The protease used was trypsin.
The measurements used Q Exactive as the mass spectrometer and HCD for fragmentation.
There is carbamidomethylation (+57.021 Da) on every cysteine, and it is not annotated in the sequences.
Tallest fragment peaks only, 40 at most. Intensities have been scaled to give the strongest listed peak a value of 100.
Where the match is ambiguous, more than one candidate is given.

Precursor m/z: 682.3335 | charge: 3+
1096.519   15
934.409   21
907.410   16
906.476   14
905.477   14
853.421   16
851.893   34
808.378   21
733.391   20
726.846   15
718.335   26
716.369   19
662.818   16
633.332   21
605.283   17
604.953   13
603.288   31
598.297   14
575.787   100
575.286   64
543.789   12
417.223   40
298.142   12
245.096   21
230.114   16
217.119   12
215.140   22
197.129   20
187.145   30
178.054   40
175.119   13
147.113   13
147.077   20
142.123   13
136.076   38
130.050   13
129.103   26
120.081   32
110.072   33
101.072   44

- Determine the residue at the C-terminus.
  Residue: arginine (R).

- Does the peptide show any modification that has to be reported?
  No modification to report.

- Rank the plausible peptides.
  LTQSYQEVQDHLADGANR (99%)

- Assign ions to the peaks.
  175.119 (y1); 417.223 (y4); 603.288 (y6); 716.369 (y7); 853.421 (y8); 1096.519 (y10); 598.297 (y11++); 662.818 (y12++); 726.846 (y13++); 808.378 (y14++); 851.893 (y15++); 215.140 (b2); 718.335 (y13-NH3++); 907.410 (y16-NH3++); 197.129 (b2-H2O); 575.286 (b5-H2O); 187.145 (a2); 230.114 (int. TQ); 101.072 (imm(Q)); 110.072 (imm(H)); 136.076 (imm(Y))

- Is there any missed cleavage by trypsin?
  No missed cleavages.

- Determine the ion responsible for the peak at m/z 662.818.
  m/z 662.818 is due to y12++, that is, the last 12 residues (EVQDHLADGANR), charge 2+.